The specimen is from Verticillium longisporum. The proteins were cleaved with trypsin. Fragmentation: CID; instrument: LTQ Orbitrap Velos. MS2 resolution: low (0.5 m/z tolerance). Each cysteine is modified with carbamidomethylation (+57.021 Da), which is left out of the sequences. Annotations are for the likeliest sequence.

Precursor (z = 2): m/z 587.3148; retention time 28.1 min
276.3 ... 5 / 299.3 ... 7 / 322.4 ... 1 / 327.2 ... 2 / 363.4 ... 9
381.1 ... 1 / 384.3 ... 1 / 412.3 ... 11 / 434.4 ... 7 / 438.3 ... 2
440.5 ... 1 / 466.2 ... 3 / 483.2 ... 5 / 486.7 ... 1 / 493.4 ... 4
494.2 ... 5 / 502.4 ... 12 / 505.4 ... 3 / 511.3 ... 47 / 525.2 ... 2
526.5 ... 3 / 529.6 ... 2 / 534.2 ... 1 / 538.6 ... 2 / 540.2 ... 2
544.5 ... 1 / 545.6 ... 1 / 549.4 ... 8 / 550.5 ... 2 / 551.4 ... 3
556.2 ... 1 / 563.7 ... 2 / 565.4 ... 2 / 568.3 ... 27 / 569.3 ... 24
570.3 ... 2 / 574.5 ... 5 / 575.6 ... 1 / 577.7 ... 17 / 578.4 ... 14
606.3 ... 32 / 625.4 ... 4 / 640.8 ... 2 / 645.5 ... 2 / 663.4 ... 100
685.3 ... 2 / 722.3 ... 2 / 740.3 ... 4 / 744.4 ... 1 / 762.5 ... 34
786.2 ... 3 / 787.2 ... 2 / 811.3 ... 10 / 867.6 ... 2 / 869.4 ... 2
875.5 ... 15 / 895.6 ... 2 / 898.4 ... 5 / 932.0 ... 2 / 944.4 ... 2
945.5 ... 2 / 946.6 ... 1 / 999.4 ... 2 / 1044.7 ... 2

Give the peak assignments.
ion	m/z
y2	276.3
y3	363.4
y4	434.4
y5	549.4
y6	606.3
y7	663.4
y8	762.5
y9	875.5
y10 2+	502.4
b3	299.3
b4	412.3
b5	511.3
b6	568.3
b7	625.4
b8	740.3
b9	811.3
b10	898.4
b5-H2O	493.4
b6-NH3	551.4
b8-H2O	722.3
p-H2O 2+	578.4

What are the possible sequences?
GLQIVGGDASTR, almost certain